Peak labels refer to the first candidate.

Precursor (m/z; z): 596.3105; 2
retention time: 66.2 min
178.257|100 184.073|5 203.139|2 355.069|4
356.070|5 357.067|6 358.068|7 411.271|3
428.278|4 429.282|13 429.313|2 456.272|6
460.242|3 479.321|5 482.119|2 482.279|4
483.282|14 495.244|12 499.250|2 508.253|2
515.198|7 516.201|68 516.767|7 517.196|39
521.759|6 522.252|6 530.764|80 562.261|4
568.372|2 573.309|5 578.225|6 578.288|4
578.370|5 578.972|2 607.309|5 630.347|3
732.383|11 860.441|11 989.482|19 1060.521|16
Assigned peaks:
b8(2+): 530.764
b7: 989.482
b8: 1060.521
b7(2+): 495.244
b6: 860.441
b5: 732.383
b8-NH3(2+): 522.252
b8-H2O(2+): 521.759
b3: 456.272
y5: 607.309
a3: 428.278
y4: 460.242
y2: 203.139
Suggested sequence: RLWEFQEAI (secure, 99%)
PTMs: none; Formula: C56H82N14O15; Monoisotopic mass: 1190.6084 Da; Error: -1.6 ppm; Matched intensity: 36%; Cleavages seen: 6 of 8; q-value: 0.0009; Protein's organism: Homo sapiens; Order not shown by the fragments: R1-W3

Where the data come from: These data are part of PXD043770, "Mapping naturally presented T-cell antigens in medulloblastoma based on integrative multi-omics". Material from Homo sapiens was analysed. Protease digestion: not performed. Which instrument and fragmentation? Orbitrap Fusion Lumos and CID.